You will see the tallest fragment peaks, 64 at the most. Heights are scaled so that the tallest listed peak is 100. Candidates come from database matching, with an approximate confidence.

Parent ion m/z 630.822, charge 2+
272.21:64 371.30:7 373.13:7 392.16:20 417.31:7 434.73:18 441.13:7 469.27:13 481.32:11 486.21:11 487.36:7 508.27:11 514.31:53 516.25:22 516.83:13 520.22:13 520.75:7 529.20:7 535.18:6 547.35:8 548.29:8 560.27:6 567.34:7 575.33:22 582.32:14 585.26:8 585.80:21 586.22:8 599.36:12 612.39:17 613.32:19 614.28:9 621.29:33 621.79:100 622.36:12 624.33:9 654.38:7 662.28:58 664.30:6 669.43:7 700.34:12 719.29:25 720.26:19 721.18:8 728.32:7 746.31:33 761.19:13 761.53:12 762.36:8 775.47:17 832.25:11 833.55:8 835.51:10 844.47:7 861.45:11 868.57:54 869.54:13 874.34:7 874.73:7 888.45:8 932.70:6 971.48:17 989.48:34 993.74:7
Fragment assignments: 272.21 [y2], 373.13 [b3], 469.27 [b4-NH3], 486.21 [b4], 575.33 [y5], 582.32 [b5-NH3], 599.36 [b5], 621.79 [precursor-H2O²⁺], 662.28 [y6], 669.43 [b6-NH3], 775.47 [y7], 874.34 [b8], 888.45 [y8], 971.48 [b9-H2O], 989.48 [b9]
Assignment: QLMLLSGMDPR, firm, 99%
Mods: none
Chemical formula: C53H93N15O16S2
Theoretical neutral mass: 1259.6366 Da
Observed mass: 1259.629 Da

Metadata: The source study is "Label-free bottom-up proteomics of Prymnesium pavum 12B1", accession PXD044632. The sample was sourced from Prymnesium parvum. Proteolysis: trypsin. These are CID spectra acquired on Orbitrap Fusion. MS2 resolution: low (0.5 m/z tolerance).